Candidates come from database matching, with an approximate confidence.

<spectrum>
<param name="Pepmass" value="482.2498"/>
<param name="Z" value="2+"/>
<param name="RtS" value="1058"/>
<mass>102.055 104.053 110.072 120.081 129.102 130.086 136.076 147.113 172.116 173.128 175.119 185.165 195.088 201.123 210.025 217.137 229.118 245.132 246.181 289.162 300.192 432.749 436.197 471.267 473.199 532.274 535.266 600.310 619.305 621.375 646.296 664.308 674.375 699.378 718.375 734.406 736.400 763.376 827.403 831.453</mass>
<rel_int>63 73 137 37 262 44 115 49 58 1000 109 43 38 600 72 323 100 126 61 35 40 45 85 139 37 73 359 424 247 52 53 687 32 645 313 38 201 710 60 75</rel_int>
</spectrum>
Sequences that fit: {"SLVEVM[+15.9949]NR": "very high"}
PTMs: oxidation on M6 | Theoretical neutral mass: 962.4855 Da | Matched intensity: 67% | Cleavages seen: 6 of 7 | Taxon: Acanthamoeba castellanii | Observed mass: 962.485 Da
Peak identities: 175.119 -> y1; 289.162 -> y2; 436.197 -> y3; 535.266 -> y4; 664.308 -> y5; 763.376 -> y6; 201.123 -> b2; 300.192 -> b3; 471.267 -> y4-CH4SO; 600.310 -> y5-CH4SO; 646.296 -> y5-H2O; 699.378 -> y6-CH4SO; 173.128 -> a2; 229.118 -> VE internal; 102.055 -> E immonium; 104.053 -> M immonium

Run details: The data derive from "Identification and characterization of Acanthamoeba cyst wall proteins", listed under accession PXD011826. Organism: Acanthamoeba castellanii str. Neff. The sample: strain: Neff; material: purified mature cyst walls. Peptides were generated by digestion with trypsin.